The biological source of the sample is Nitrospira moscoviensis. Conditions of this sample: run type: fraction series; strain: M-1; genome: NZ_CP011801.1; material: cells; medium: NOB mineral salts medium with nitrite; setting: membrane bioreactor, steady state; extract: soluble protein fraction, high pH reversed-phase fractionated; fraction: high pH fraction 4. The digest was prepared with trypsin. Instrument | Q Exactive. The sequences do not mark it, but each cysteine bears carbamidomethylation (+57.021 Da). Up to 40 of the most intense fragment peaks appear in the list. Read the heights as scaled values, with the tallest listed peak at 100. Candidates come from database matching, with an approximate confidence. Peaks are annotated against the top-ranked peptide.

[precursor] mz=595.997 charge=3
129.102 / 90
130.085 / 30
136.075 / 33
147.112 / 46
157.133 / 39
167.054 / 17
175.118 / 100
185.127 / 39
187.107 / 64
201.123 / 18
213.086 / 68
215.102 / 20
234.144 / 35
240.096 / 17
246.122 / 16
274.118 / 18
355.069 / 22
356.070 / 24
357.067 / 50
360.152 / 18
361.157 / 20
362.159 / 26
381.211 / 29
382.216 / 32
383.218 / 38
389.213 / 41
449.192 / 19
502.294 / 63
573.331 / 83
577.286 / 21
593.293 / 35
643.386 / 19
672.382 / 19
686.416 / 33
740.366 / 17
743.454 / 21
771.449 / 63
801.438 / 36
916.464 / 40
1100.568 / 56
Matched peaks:
| m/z | ion |
|---|---|
| 175.118 | y1 |
| 389.213 | y3 |
| 502.294 | y4 |
| 573.331 | y5 |
| 686.416 | y6 |
| 801.438 | y7 |
| 916.464 | y8 |
| 185.127 | b2 |
| 672.382 | b6 |
| 771.449 | b7 |
| 1100.568 | b10 |
| 157.133 | a2 |
| 743.454 | a7 |
| 187.107 | internal VD-CO |
| 215.102 | internal VD |
| 136.075 | imm. Y |
Putative IDs:
  IAYRPAVVDDLALVDR - very high
Modifications: none | Chemical formula: C80H132N22O24 | Matched intensity: 51% | Cleavages seen: 10 of 15 | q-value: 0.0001 | Observed mass: 1784.969 Da